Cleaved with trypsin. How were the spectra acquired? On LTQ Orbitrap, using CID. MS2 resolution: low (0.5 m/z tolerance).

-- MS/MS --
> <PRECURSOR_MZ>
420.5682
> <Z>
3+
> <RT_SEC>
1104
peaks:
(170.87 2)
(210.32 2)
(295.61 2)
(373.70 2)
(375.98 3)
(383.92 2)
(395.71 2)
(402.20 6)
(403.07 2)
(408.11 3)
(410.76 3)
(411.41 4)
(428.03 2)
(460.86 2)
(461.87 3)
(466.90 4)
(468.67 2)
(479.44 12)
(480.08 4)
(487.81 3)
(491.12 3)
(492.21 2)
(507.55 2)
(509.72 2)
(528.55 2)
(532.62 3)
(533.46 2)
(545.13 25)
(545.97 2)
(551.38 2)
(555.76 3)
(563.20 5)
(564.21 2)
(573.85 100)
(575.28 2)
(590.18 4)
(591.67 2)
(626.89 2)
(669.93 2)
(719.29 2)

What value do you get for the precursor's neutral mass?
A neutral mass of 1258.683 Da follows from (m/z − 1.00728) × 3.

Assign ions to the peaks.
491.12 y4 | 590.18 y5 | 509.72 y9 2+ | 545.13 y10 2+ | 573.85 y11 2+ | 170.87 b2

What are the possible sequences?
IGAGEIEVDTKK [secure]